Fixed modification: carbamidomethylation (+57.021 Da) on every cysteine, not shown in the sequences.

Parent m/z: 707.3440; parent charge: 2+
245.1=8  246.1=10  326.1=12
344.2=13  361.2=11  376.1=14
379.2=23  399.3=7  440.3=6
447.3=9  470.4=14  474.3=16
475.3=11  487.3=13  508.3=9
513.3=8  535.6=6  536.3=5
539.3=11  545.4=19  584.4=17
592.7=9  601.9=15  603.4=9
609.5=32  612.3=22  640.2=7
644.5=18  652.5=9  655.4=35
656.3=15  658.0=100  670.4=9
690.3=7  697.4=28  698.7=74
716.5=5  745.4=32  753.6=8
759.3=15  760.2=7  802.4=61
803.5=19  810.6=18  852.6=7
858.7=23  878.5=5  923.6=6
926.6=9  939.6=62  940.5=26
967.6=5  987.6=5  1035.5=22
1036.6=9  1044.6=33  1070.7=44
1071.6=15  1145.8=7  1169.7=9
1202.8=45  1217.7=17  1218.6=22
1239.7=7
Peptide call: VPFMHFFEGFR
Probability: 0.99
Also possible: none in contention
Mods: none | Molecular formula: C70H92N16O14S | Monoisotopic mass: 1412.6700 Da | Precursor error: +2.5 ppm | Intensity explained: 59% | Cleavages seen: 9 of 10 | Measured neutral mass: 1412.673 Da | Order not shown by the fragments: G9-F10
Ion assignments:
b3	344.2
y3-H2O	361.2
y3	379.2
a4	447.3
y7^2+	470.4
b4	475.3
y4	508.3
a5	584.4
y9^2+	609.5
b5	612.3
y5	655.4
y5 isotope	656.3
y10^2+	658.0
precursor-H2O^2+	698.7
b6	759.3
b6 isotope	760.2
y6	802.4
y6 isotope	803.5
a7	878.5
y7	939.6
y7 isotope	940.5
b8	1035.5
b8 isotope	1036.6
y8	1070.7
y8 isotope	1071.6
y9	1217.7
b10	1239.7

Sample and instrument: Organism(s): Cutibacterium granulosum DSM 20700. Digestion of the proteins employed trypsin. MS/MS on Orbitrap Fusion Lumos, fragmentation by CID. Fragments were measured at unit resolution, so match them within 0.5 m/z.